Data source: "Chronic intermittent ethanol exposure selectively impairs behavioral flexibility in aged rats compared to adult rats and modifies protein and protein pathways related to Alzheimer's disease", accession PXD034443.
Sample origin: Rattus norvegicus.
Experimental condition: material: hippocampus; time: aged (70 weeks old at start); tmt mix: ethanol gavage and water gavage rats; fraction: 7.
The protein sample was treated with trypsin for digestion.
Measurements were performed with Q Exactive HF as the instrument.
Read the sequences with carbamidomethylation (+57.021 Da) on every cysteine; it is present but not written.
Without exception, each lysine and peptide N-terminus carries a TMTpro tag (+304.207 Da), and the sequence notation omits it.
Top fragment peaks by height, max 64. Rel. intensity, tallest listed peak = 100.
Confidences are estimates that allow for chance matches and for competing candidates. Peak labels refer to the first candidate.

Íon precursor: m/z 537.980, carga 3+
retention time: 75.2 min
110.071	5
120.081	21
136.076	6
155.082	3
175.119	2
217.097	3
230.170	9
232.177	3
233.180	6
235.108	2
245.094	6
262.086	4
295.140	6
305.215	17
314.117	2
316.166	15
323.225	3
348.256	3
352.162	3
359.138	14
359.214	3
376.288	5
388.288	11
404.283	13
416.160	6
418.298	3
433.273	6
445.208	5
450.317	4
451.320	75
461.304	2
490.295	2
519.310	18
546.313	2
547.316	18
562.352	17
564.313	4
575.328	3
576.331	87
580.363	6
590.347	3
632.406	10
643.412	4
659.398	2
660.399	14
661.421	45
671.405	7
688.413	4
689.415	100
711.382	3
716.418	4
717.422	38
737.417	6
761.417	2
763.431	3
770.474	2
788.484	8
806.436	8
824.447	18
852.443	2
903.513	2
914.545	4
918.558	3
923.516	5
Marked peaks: y_1 at 451.320 | y_2 at 580.363 | y_4 at 824.447 | y_5 at 923.516 | y_7^2 at 547.316 | b_1 at 404.283 | b_2 at 519.310 | b_3 at 576.331 | b_4 at 689.415 | b_5 at 788.484 | y_2-18 at 562.352 | y_4-18 at 806.436 | b_4-18 at 671.405 | b_5-18 at 770.474 | a_1 at 376.288 | a_4 at 661.421 | int(N(-nh3)F-28) at 217.097 | int(N(-nh3)F) at 245.094 | Imm-F at 120.081 | whole tag at 305.215
Proposed peptides:
  VDGLVN(-nh3)FEK	75%